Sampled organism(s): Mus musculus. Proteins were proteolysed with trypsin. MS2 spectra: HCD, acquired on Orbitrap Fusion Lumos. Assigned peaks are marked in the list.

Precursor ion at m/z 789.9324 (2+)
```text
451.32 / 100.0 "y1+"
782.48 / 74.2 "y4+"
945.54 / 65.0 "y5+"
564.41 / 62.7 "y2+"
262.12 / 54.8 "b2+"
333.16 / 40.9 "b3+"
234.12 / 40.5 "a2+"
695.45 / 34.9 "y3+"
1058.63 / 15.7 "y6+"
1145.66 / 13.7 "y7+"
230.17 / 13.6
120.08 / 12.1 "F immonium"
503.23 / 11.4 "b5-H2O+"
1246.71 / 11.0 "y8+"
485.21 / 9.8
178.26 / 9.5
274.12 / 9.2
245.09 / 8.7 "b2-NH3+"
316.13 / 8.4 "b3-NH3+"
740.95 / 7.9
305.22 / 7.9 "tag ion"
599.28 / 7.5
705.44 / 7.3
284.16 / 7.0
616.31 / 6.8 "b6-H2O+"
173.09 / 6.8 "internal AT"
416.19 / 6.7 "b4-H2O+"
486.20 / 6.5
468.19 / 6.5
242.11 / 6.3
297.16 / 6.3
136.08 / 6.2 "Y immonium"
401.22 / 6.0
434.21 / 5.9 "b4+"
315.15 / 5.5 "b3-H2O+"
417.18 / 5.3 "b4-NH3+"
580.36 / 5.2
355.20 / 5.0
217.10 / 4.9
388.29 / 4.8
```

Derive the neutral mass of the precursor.
It comes to 1577.850 Da, via (m/z − 1.00728) × 2.

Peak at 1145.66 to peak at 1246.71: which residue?
The residue mass of threonine (T) is 101.05, which matches the gap of 101.05.

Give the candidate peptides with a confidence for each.
  NFATSLYSMIK[TMTpro] (very high, 99%)

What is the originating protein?
Annexin A5 (Anxa5, P48036), residues 289 to 299.